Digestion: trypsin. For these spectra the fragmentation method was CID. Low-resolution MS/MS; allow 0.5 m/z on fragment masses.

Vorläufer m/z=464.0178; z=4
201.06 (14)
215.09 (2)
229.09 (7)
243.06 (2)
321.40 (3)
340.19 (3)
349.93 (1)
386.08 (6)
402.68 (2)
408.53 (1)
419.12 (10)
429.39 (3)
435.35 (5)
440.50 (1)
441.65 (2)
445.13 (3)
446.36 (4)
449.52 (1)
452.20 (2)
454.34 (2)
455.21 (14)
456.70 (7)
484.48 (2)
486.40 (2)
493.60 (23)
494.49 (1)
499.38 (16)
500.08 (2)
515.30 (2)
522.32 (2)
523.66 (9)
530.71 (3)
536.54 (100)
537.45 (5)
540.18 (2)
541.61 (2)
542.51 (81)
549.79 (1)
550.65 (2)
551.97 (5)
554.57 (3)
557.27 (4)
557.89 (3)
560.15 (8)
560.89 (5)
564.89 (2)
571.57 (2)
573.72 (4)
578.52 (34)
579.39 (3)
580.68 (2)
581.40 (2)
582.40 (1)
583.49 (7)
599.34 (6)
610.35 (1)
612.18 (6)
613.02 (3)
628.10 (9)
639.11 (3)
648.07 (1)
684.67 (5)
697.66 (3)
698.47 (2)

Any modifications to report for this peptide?
No reportable modification.

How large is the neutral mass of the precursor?
It comes to 1852.042 Da, via (m/z − 1.00728) × 4.

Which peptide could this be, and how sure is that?
DLEQIVGLQTDKPLKR [99%]

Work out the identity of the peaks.
578.52 (y10²⁺) | 628.10 (y11²⁺) | 419.12 (y11³⁺) | 684.67 (y12²⁺) | 542.51 (y14³⁺) | 229.09 (b2) | 599.34 (b5) | 536.54 (y14-H2O³⁺) | 340.19 (b3-H2O) | 201.06 (a2) | 493.60 (y8²⁺ or y13-H2O³⁺)

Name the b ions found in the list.
b2 and b5.

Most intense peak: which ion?
The m/z 536.54 peak is y14-H2O³⁺, meaning the last 14 residues (EQIVGLQTDKPLKR), charge 3+ after loss of water.